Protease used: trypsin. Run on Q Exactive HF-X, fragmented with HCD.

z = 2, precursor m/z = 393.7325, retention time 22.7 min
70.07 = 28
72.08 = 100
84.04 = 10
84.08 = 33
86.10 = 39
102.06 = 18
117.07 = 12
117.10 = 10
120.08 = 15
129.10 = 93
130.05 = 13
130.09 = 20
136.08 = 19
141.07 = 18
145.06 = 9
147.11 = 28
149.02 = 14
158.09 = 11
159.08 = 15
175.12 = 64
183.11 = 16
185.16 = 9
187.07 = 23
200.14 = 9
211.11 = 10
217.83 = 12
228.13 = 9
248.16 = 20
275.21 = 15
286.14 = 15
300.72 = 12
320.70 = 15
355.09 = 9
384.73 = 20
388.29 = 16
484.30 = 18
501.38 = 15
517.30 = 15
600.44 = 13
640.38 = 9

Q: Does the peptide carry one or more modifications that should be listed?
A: Yes, specifically acetylation on the N-terminus.

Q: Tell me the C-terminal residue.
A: Arginine (R)

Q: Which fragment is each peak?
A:
175.12 → y1 +R
130.05 → b1 +[+42.0106]-S
187.07 → b2 +G
286.14 → b3 +V
158.09 → y1-NH3
484.30 → y4-NH3
640.38 → y6-NH3
320.70 → y6-NH3²⁺
102.06 → a1
159.08 → a2
384.73 → parent-H2O²⁺
72.08 → imm. V

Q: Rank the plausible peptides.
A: [+42.0106]-SGVRAVR - 0.90

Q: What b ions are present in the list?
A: b1, b2 and b3.